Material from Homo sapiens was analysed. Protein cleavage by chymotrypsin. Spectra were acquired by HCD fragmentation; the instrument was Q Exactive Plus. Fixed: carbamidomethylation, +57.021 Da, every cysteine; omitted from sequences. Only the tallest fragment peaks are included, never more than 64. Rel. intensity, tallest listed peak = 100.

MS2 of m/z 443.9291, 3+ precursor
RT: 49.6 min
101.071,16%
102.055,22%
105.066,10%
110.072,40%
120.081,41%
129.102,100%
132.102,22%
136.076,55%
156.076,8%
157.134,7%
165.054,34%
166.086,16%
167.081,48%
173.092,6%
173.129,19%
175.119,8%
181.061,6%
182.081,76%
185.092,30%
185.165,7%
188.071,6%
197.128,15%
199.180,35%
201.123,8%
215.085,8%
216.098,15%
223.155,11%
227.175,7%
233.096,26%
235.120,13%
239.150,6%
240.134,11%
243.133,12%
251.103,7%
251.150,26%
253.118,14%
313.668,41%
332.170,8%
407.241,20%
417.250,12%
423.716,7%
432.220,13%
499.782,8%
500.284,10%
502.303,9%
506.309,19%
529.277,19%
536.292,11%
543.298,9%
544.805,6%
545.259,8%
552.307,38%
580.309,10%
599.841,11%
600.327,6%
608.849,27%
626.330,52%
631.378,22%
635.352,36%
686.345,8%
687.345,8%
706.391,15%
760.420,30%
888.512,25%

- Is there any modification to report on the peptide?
  Modifications to report: none.

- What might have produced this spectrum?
  ILSQKETIREL [99%]

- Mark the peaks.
  101.071 = Imm-Q, 102.055 = Imm-E, 132.102 = y1, 199.180 = a2, 227.175 = b2, 243.133 = y2-H2O, 417.250 = y3, 499.782 = y8-H2O^2, 500.284 = internal-ETIR, 543.298 = y9-H2O^2, 552.307 = y9^2, 599.841 = b10^2, 608.849 = y10^2, 631.378 = y5, 760.420 = y6, 888.512 = y7

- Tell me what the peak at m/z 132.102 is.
  Ion y1 is the peak at m/z 132.102: the last residue (L), charge 1+.

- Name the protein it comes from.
  Neuronal pentraxin-1 (NPTX1, Q15818), residues 72 to 82.

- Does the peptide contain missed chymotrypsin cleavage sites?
  Count: 1. Location: after L2.

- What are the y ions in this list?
  y1, y3, y5, y6, y7, y9 and y10.